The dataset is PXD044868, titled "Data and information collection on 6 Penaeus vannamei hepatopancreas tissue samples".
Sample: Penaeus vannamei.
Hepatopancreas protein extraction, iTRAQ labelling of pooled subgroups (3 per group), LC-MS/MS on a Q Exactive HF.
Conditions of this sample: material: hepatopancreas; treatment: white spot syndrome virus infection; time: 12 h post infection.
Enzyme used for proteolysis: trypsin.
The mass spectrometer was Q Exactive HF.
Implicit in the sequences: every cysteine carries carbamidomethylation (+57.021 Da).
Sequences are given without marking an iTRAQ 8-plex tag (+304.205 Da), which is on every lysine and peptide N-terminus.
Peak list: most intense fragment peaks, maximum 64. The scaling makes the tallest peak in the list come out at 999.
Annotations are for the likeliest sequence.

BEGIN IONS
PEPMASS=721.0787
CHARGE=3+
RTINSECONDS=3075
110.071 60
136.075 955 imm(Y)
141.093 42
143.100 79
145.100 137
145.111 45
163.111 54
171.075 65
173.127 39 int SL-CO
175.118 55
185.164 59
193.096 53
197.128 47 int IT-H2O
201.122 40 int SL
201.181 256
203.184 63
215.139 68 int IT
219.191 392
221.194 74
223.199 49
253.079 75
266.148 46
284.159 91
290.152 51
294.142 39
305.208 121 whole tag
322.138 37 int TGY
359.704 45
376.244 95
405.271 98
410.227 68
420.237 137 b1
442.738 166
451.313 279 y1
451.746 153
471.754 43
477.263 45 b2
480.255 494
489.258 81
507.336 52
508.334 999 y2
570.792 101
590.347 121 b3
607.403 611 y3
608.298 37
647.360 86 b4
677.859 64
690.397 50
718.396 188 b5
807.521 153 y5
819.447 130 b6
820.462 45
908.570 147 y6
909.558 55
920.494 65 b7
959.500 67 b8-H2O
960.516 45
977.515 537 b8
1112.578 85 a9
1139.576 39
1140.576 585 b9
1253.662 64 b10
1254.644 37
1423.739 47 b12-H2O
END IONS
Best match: DGLGATTGYITSLVGK [99%]
Mods: only the fixed ones
Chemical formula: C82[13C]14H161N23[15N]2O30
Theoretical neutral mass: 2160.2252 Da
Error: -5.0 ppm
Explained intensity: 61%
Bond coverage: 14 of 15
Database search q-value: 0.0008
Source protein: Vitelline membrane outer layer 1-like protein (C7M84_016061, A0A423SP77)
Organism: Penaeus vannamei
Measured neutral mass: 2160.214 Da
Stretches of unproven order: S12-L13